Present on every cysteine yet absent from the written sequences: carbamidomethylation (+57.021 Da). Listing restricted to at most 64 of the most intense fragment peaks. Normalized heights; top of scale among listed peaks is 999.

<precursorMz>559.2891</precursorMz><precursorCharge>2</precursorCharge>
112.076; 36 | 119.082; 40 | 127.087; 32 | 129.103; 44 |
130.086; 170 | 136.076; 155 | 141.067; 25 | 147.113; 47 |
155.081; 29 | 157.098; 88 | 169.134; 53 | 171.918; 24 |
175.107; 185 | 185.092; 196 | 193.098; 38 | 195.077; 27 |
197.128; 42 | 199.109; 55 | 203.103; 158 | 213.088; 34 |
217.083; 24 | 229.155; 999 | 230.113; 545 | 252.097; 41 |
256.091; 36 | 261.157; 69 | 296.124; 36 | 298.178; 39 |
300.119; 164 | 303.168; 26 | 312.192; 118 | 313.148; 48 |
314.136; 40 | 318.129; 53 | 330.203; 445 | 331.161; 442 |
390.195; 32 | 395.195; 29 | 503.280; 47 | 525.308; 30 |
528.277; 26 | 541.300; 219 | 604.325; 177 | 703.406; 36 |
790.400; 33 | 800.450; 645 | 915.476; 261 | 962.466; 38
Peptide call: TTDPVTIENK (confidence 99%)
PTMs: none; Molecular formula: C47H80N12O19; Monoisotopic mass: 1116.5663 Da; Error: -2.3 ppm; Neutral mass: 1116.564 Da; Cleavage: one end was not made by the enzyme
Annotated peaks:
112.076; 36 ? | 119.082; 40 ? | 127.087; 32 ? | 129.103; 44 y1-H2O |
130.086; 170 y1-NH3 | 136.076; 155 ? | 141.067; 25 ? | 147.113; 47 y1 |
155.081; 29 ? | 157.098; 88 ? | 169.134; 53 ? | 171.918; 24 ? |
175.107; 185 a2 | 185.092; 196 b2-H2O | 193.098; 38 ? | 195.077; 27 ? |
197.128; 42 ? | 199.109; 55 ? | 203.103; 158 b2 | 213.088; 34 ? |
217.083; 24 ? | 229.155; 999 ? | 230.113; 545 ? | 252.097; 41 ? |
256.091; 36 ? | 261.157; 69 y2 | 296.124; 36 TDP-H2O internal | 298.178; 39 PVT internal |
300.119; 164 b3-H2O | 303.168; 26 ? | 312.192; 118 ? | 313.148; 48 ? |
314.136; 40 TDP internal | 318.129; 53 b3 | 330.203; 445 ? | 331.161; 442 ? |
390.195; 32 y3 | 395.195; 29 ? | 503.280; 47 y4 | 525.308; 30 ? |
528.277; 26 ? | 541.300; 219 ? | 604.325; 177 y5 | 703.406; 36 y6 |
790.400; 33 ? | 800.450; 645 y7 | 915.476; 261 y8 | 962.466; 38 ?

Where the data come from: The sample was sourced from Homo sapiens. The sample: strain: HEK293T; material: cell lysate immunoprecipitate; genotype: overexpression of tagged ZMYND8, ubiquitin and SPOP. The proteins had been digested by trypsin. Instrument for these spectra: LTQ Orbitrap Elite. Fragments with a clear isotope pattern were recalculated as singly charged ions.